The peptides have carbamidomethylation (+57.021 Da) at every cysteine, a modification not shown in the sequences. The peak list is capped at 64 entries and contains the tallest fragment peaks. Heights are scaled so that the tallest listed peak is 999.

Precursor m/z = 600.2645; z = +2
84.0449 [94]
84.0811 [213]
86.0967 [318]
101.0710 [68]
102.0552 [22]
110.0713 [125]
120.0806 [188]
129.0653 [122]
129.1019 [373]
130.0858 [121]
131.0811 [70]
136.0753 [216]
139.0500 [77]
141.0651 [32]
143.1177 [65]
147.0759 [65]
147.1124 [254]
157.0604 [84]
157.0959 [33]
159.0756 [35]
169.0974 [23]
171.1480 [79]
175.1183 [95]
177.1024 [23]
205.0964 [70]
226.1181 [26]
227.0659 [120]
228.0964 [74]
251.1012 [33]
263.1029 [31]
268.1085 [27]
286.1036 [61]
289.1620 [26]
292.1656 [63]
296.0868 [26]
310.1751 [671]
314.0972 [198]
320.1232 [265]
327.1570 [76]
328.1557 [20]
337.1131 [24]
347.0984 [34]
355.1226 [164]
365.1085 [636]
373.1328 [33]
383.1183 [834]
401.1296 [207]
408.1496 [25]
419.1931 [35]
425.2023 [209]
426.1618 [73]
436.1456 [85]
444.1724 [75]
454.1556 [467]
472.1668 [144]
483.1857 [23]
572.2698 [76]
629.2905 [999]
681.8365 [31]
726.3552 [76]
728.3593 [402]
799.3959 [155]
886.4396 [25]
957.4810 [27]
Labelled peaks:
ion	m/z
y1	147.1124
y2	310.1751
y3	425.2023
y4	572.2698
y5	629.2905
y6	728.3593
y7	799.3959
b2	227.0659
b3	314.0972
b4	401.1296
b5	472.1668
y1-H2O	129.1019
y1-NH3	130.0858
y2-H2O	292.1656
b3-H2O	296.0868
b4-H2O	383.1183
b5-H2O	454.1556
a1	84.0449
a3	286.1036
a4	373.1328
a5	444.1724
SA-CO internal	131.0811
SA-H2O internal	141.0651
VG internal	157.0959
SA internal	159.0756
GF-CO internal	177.1024
GF internal	205.0964
FD internal	263.1029
GFD internal	320.1232
VGFD internal	419.1931
FDY internal	426.1618
GFDY internal	483.1857
immonium K-NH3	84.0811
immonium Q	101.0710
immonium F	120.0806
immonium Y	136.0753
Peptide call: [Gln->pyro-Glu]-QDSSAVGFDYK
Posterior probability: 99%
Molecular formula: C53H74N12O20
Theoretical neutral mass: 1198.5142 Da
Share of listed intensity explained: 74%
Residues whose order the peaks leave open: Q1-D2

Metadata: Species of origin: Mus musculus. Anti-Anks3 immunoprecipitation with Protein G magnetic beads; SDS-PAGE, 75 kDa band excised, in-gel reduction, alkylation and trypsin digestion; nanoACQUITY C18 nanoLC, Orbitrap HCD MS/MS, label-free quantitation, triplicate injections. Sample details: strain: Pkd1 flox/flox; Pax8rtTA; TetOCre; material: primary kidney cell culture; extract: anti-Anks3 immunoprecipitate, 75 kDa gel band. The peptides come from proteins digested with trypsin. The spectra were recorded on Q Exactive Plus.